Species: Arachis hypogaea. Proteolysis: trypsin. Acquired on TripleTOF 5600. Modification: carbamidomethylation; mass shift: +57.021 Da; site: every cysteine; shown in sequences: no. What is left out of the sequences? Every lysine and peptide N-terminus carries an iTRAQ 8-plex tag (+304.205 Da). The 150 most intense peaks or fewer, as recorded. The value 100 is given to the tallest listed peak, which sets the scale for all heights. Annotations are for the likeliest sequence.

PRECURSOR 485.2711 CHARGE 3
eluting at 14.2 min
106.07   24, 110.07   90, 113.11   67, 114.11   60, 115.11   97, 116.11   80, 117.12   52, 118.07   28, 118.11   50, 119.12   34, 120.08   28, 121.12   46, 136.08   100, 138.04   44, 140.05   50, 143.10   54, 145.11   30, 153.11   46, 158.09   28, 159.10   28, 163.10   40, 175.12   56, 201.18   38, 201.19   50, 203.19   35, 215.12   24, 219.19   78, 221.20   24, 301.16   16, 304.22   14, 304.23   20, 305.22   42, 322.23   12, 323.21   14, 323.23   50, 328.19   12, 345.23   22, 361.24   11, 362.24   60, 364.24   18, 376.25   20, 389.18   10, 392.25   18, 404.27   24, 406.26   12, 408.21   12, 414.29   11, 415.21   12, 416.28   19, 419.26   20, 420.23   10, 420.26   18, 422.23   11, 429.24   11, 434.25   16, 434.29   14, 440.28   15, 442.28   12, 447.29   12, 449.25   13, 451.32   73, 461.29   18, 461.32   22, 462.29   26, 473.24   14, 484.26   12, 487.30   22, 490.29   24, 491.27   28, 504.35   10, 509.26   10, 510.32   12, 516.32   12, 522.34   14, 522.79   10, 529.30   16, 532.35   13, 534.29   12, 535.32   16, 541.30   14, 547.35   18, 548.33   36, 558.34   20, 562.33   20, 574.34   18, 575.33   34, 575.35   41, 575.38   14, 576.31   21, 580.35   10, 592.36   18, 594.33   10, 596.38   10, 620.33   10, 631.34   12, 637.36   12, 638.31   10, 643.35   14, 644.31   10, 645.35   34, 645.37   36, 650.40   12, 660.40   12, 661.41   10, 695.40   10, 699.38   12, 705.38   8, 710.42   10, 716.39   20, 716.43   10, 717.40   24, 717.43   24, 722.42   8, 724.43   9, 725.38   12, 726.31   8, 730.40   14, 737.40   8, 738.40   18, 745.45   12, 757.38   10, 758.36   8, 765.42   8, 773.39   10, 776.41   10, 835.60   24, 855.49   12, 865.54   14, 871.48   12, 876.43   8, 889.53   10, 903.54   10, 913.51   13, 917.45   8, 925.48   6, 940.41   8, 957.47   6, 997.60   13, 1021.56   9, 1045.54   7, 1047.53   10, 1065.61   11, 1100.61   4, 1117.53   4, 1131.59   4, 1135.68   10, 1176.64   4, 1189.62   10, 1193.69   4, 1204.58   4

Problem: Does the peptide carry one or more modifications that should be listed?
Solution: No, none to report.

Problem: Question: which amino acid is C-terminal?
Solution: That is arginine (R).

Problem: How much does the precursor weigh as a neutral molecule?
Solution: Taking the proton mass 1.00728 off the m/z and then multiplying by 3 gives 1452.791 Da.

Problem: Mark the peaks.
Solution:
113.11 → tag reporter
114.11 → tag reporter
115.11 → tag reporter
116.11 → tag reporter
117.12 → tag reporter
118.11 → tag reporter
119.12 → tag reporter
136.08 → immonium Y
158.09 → y1-NH3
175.12 → y1
305.22 → whole tag
345.23 → y3
362.24 → b1
487.30 → y5
541.30 → y6-NH3
547.35 → a3
558.34 → y6
575.35 → b3
645.37 → y7
699.38 → y8-NH3
716.39 → y8
738.40 → b4

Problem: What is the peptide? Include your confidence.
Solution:
- GVNYASAAAGIR - secure